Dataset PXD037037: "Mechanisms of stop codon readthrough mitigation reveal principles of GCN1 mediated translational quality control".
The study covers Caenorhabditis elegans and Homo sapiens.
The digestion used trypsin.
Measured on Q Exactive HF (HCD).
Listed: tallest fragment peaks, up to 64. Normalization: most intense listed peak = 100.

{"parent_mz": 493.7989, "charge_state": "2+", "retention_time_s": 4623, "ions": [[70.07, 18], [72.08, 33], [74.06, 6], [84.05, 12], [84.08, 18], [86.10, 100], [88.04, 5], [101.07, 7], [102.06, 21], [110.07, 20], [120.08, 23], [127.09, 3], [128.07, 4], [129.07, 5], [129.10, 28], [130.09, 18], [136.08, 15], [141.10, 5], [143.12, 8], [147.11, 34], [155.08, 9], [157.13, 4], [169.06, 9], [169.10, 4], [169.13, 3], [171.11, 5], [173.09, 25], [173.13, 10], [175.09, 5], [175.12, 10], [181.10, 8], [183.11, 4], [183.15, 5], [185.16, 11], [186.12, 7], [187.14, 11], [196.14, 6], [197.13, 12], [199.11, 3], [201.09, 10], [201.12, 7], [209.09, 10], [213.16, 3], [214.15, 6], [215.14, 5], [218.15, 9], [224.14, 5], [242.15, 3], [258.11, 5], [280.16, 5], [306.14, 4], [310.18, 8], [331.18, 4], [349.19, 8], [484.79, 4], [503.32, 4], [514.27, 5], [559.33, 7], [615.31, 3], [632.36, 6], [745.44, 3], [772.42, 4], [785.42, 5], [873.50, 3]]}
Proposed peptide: QLIETALAK
Posterior probability: 98%
Calculated monoisotopic mass: 985.5808 Da
Intensity explained: 43%
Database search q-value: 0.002
Source protein: COP9 signalosome complex subunit 1 (csn-1, Q9GS00)
Residues: 309-317
Organism: Caenorhabditis elegans
Observed mass: 985.583 Da
Order not fixed by the main ion series: Q1-L2, T5-L7
Ions assigned: 86.10 (L/I immonium); 147.11 (y1+); 129.10 (y1-H2O+); 102.06 (E immonium); 130.09 (y1-NH3+); 84.08 (K-NH3 immonium); 84.05 (E-H2O immonium); 218.15 (y2+); 201.12 (y2-NH3+); 101.07 (a1+); 74.06 (T immonium); 214.15 (a2+); 632.36 (y6+); 224.14 (b2-H2O+); 503.32 (y5+); 484.79 (precursor-H2O++); 745.44 (y7+); 242.15 (b2+)
Further peaks fit a co-eluting peptide: AEGLTGFYK (2+), giving 201.09 (b2+); 258.11 (b3+); 310.18 (y2+); 514.27 (y4+); 615.31 (y5+); 785.42 (y7+)